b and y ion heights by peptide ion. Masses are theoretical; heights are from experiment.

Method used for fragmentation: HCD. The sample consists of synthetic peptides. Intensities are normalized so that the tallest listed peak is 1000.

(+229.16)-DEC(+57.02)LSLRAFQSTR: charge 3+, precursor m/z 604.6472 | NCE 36
{175.119, 1000} "y1"
{246.132, 30} "y4²⁺"
{276.167, 100} "y2"
{345.197, 350} "b1"
{363.199, 190} "y3"
{433.236, 40} "y7²⁺"
{474.240, 360} "b2"
{489.778, 90} "y8²⁺"
{491.257, 360} "y4"
{533.294, 70} "y9²⁺"
{552.289, 300} "b7²⁺"
{587.808, 110} "b8²⁺"
{589.836, 90} "y10²⁺"
{634.270, 670} "b3"
{638.326, 400} "y5"
{661.342, 320} "b9²⁺"
{669.851, 400} "y11²⁺"
{709.363, 710} "y6"
{725.372, 570} "b10²⁺"
{734.372, 610} "y12²⁺"
{747.354, 400} "b4"
{768.888, 300} "b11²⁺"
{819.411, 400} "b12²⁺"
{834.386, 510} "b5"
{947.471, 110} "b6"

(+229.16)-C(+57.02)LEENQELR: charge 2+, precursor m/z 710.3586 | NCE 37
{175.119, 870} "y1"
{288.203, 1000} "y2"
{390.201, 650} "b1"
{417.246, 50} "y3"
{503.285, 400} "b2"
{545.304, 70} "y4"
{632.328, 650} "b3"
{659.347, 360} "y5"
{761.370, 550} "b4"
{788.390, 290} "y6"
{875.413, 430} "b5"
{917.432, 220} "y7"
{1003.472, 290} "b6"
{1030.516, 340} "y8"
{1132.514, 480} "b7"
{1245.598, 220} "b8"

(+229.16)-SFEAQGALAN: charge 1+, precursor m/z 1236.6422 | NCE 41
{133.061, 30} "y1"
{204.098, 30} "y2"
{317.202, 590} "b1"
{464.271, 370} "b2"
{593.313, 1000} "b3"
{664.350, 340} "b4"
{792.409, 280} "b5"
{849.430, 380} "b6"
{920.468, 100} "b7"
{1033.552, 10} "b8"

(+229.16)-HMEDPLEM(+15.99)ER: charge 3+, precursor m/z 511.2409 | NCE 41
{175.119, 230} "y1"
{184.118, 90} "b1²⁺"
{249.638, 50} "b2²⁺"
{304.162, 60} "y2"
{314.160, 110} "b3²⁺"
{367.229, 1000} "b1"
{371.673, 280} "b4²⁺"
{395.692, 20} "y6²⁺"
{420.200, 30} "b5²⁺"
{451.197, 60} "y3"
{498.270, 170} "b2"
{580.240, 150} "y4"
{627.312, 120} "b3"
{693.324, 100} "y5"
{742.339, 420} "b4"
{790.376, 60} "y6"

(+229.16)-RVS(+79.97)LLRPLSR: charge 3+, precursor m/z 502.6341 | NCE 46
{175.119, 800} "y1"
{188.121, 10} "y3²⁺"
{193.639, 430} "b1²⁺"
{236.648, 100} "y4²⁺"
{243.174, 30} "b2²⁺"
{262.151, 180} "y2"
{314.698, 20} "y5²⁺"
{371.240, 20} "y6²⁺"
{375.235, 190} "y3"
{386.271, 160} "b1"
{427.782, 30} "y7²⁺"
{472.288, 1000} "y4"
{485.340, 50} "b2"

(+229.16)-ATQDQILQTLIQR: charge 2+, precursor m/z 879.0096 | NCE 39
{175.119, 610} "y1"
{301.207, 630} "b1"
{303.178, 160} "y2"
{402.255, 250} "b2"
{416.262, 170} "y3"
{529.346, 100} "y4"
{530.314, 210} "b3"
{630.393, 160} "y5"
{645.341, 1000} "b4"
{758.452, 160} "y6"
{773.399, 720} "b5"
{871.536, 390} "y7"
{886.483, 790} "b6"
{984.620, 170} "y8"
{999.567, 430} "b7"
{1112.679, 890} "y9"
{1127.626, 240} "b8"
{1227.706, 240} "y10"
{1228.673, 270} "b9"
{1341.758, 80} "b10"
{1355.764, 160} "y11"
{1456.812, 360} "y12"
{1582.900, 110} "b12"

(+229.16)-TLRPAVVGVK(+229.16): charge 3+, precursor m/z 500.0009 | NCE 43
{300.705, 240} "b3²⁺"
{331.218, 330} "b1"
{349.232, 40} "b4²⁺"
{376.276, 690} "y1"
{384.750, 140} "b5²⁺"
{434.284, 120} "b6²⁺"
{444.302, 290} "b2"
{449.800, 10} "y7²⁺"
{475.344, 180} "y2"
{483.819, 60} "b7²⁺"
{512.329, 220} "b8²⁺"
{527.850, 20} "y8²⁺"
{532.366, 1000} "y3"
{561.863, 50} "b9²⁺"
{584.392, 260} "y9²⁺"
{600.403, 60} "b3"
{631.434, 500} "y4"
{730.502, 90} "y5"
{768.493, 40} "b5"
{801.540, 50} "y6"
{867.561, 50} "b6"
{898.592, 170} "y7"
{966.630, 30} "b7"
{1023.651, 90} "b8"
{1122.720, 30} "b9"

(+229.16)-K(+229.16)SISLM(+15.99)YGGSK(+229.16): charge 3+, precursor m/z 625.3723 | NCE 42
{294.218, 90} "b1²⁺"
{337.734, 330} "b2²⁺"
{376.276, 390} "y1"
{394.276, 350} "b3²⁺"
{437.792, 1000} "b4²⁺"
{463.308, 200} "y2"
{494.334, 470} "b5²⁺"
{520.329, 280} "y3"
{567.852, 80} "b6²⁺"
{577.351, 630} "y4"
{587.428, 140} "b1"
{674.460, 100} "b2"
{740.414, 330} "y5"
{787.544, 70} "b3"
{874.576, 110} "b4"
{987.660, 50} "b5"

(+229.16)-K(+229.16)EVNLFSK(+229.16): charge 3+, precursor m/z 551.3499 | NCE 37
{294.218, 122} "b1²⁺"
{358.739, 735} "b2²⁺"
{376.276, 490} "y1"
{408.273, 286} "b3²⁺"
{463.308, 612} "y2"
{465.295, 1000} "b4²⁺"
{521.837, 510} "b5²⁺"
{595.371, 265} "b6²⁺"
{610.376, 571} "y3"
{638.887, 102} "b7²⁺"
{716.471, 143} "b2"
{723.460, 224} "y4"
{815.539, 41} "b3"
{837.503, 286} "y5"
{929.582, 102} "b4"
{936.572, 82} "y6"
{1042.666, 61} "b5"
{1065.614, 61} "y7"
{1189.734, 61} "b6"

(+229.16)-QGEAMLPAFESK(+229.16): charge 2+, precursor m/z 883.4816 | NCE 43
{358.229, 440} "b1"
{376.276, 260} "y1"
{415.250, 200} "b2"
{463.308, 380} "y2"
{544.293, 950} "b3"
{592.350, 120} "y3"
{615.330, 1000} "b4"
{739.419, 90} "y4"
{746.370, 590} "b5"
{810.456, 40} "y5"
{859.455, 160} "b6"
{907.509, 230} "y6"
{956.507, 10} "b7"
{1020.593, 30} "y7"
{1027.544, 20} "b8"

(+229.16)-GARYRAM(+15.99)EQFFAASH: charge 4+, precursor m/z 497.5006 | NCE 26
{120.081, 183} "imm(F)"
{156.077, 1000} "y1"
{243.109, 151} "y2"
{257.669, 21} "b3²⁺"
{266.629, 21} "y5²⁺"
{314.146, 43} "y3"
{351.194, 21} "b7³⁺"
{385.183, 54} "y4"
{394.208, 75} "b8³⁺"
{436.894, 65} "b9³⁺"
{485.917, 108} "b10³⁺"
{526.287, 21} "b7²⁺"
{532.251, 65} "y5"
{534.940, 140} "b11³⁺"
{558.619, 280} "b12³⁺"
{582.298, 355} "b13³⁺"
{590.808, 21} "b8²⁺"
{611.309, 333} "b14³⁺"
{654.838, 11} "b9²⁺"
{679.320, 21} "y6"
{728.372, 32} "b10²⁺"
{801.906, 21} "b11²⁺"
{837.425, 54} "b12²⁺"
{872.943, 43} "b13²⁺"

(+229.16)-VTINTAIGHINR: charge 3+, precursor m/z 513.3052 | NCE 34
{175.119, 80} "y1"
{270.156, 220} "y4²⁺"
{289.162, 90} "y2"
{298.667, 250} "y5²⁺"
{329.239, 50} "b1"
{355.209, 150} "y6²⁺"
{390.727, 60} "y7²⁺"
{402.246, 190} "y3"
{430.286, 270} "b2"
{441.251, 40} "y8²⁺"
{498.273, 20} "y9²⁺"
{539.305, 210} "y4"
{543.370, 340} "b3"
{568.835, 30} "b9²⁺"
{596.326, 1000} "y5"
{625.377, 10} "b10²⁺"
{657.413, 440} "b4"
{709.410, 570} "y6"
{758.461, 280} "b5"
{780.448, 180} "y7"
{829.498, 360} "b6"
{881.495, 80} "y8"
{942.582, 30} "b7"
{995.538, 30} "y9"
{999.604, 50} "b8"